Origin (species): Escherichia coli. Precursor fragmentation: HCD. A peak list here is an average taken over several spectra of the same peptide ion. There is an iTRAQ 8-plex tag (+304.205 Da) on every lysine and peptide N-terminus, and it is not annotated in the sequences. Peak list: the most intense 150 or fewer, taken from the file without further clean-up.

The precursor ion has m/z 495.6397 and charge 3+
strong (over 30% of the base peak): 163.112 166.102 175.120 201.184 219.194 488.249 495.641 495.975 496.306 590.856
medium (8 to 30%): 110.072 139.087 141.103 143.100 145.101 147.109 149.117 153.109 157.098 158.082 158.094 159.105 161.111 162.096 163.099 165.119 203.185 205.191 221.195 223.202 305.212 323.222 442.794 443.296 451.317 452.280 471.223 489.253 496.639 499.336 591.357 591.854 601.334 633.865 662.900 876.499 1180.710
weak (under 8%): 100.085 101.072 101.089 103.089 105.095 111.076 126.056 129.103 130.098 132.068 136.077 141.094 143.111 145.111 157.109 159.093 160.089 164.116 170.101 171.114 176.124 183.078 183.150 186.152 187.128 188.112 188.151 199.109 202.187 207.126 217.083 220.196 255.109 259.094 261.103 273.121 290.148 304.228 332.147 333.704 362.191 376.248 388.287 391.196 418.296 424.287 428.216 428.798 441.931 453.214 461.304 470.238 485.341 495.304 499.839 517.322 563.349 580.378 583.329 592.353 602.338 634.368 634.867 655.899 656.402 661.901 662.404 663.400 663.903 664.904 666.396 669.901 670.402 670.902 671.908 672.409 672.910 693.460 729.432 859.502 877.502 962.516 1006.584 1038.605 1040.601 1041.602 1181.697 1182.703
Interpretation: FKLPTDR
Est. probability: 99%
Formula: C54[13C]14H113N17[15N]2O17
Matched intensity: 34%
Bonds covered: 6 of 6
Taxon: Escherichia coli
Peak annotations: 157.109 is y1-H2O+; 158.094 is y1-NH3+; 175.120 is y1+; 176.124 is y1+ 13C; 273.121 is y2-NH3+; 290.148 is y2+; 305.212 is cleaved tag; 391.196 is y3+; 424.287 is a1+; 442.794 is b2++; 443.296 is b2++ 13C; 452.280 is b1+; 470.238 is y4-H2O+; 471.223 is y4-NH3+; 488.249 is y4+; 489.253 is y4+ 13C; 495.641 is prec+++; 495.975 is prec+++ 13C; 496.306 is prec+++ 13C2; 496.639 is prec+++ 13C3; 499.336 is b3++; 499.839 is b3++ 13C; 517.322 is y6++; 583.329 is y5-H2O+; 601.334 is y5+; 602.338 is y5+ 13C; 655.899 is b6++; 656.402 is b6++ 13C